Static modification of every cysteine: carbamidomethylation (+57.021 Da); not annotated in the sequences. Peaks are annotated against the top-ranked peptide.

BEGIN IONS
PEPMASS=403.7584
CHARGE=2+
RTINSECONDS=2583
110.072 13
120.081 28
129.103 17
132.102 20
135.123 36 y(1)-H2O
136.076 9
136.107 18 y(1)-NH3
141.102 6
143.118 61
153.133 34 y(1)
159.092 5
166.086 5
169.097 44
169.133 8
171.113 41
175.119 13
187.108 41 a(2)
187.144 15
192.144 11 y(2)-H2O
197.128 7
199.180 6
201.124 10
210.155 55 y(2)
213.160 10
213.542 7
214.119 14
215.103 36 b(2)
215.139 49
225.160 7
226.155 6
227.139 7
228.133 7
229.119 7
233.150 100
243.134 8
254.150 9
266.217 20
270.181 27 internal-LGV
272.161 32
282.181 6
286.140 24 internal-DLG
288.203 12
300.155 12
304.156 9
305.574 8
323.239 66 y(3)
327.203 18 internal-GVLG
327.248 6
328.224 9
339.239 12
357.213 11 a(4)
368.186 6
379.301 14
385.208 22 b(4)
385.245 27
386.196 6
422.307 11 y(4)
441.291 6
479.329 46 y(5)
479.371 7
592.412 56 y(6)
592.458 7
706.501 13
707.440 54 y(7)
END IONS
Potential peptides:
1. VDLGVLGK(+6.02) | very strong, 99%
Mods: a heavy SILAC label on K8
Precursor mass error: +2.2 ppm
Intensity explained: 43%
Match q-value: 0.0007
From protein: Phosphoglucomutase-1 (Pgm1, Q9D0F9)

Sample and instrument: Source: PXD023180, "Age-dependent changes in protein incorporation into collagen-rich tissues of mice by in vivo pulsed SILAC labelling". The sample was obtained from Mus musculus. Digested with trypsin. Fragmented by HCD.